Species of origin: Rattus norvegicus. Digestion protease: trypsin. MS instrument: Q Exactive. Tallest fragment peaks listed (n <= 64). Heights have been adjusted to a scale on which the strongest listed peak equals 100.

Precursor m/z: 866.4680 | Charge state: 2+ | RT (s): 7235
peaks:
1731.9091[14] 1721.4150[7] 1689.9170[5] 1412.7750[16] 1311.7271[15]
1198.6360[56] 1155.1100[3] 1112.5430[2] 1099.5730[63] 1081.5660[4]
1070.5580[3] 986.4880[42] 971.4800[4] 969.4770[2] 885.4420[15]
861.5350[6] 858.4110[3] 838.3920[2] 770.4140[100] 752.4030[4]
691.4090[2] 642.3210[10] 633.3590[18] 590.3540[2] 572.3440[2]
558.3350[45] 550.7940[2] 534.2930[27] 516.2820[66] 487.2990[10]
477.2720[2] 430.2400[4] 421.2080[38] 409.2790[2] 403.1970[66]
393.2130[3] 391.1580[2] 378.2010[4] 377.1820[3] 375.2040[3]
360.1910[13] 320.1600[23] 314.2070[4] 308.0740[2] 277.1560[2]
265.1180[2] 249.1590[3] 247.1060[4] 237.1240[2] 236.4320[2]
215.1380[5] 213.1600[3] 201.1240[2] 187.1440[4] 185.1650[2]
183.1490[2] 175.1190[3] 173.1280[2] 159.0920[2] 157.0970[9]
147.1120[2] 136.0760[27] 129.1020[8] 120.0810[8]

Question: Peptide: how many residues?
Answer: It has 15 residues.

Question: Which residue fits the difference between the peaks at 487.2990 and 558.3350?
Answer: The gap comes to 71.0360. The residue that fits is alanine (A), residue mass 71.0371.

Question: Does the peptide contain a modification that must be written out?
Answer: Affirmative: carbamylation on the N-terminus.

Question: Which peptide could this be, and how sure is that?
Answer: (carb)-LYTLVLTDPDAPSRK, 90%

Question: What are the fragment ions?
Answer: 129.1020 (a1), 136.0760 (immonium Y), 147.1120 (y1), 157.0970 (b1), 185.1650 (internal LV-CO), 187.1440 (internal TL-CO), 213.1600 (internal LV), 215.1380 (internal TL), 237.1240 (internal YT-CO), 247.1060 (internal YT-H2O), 265.1180 (internal YT), 314.2070 (internal TLV), 320.1600 (b2), 360.1910 (internal YTL-H2O), 378.2010 (internal YTL), 393.2130 (a3), 403.1970 (b3-H2O), 421.2080 (b3), 477.2720 (internal YTLV), 487.2990 (y4), 516.2820 (b4-H2O), 534.2930 (b4), 558.3350 (y5), 633.3590 (b5), 752.4030 (y7-H2O), 770.4140 (y7), 885.4420 (y8), 986.4880 (y9), 1081.5660 (y10-H2O), 1099.5730 (y10), 1198.6360 (y11), 1311.7271 (y12), 1412.7750 (y13)

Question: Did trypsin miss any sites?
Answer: Missed sites: 1, after R14.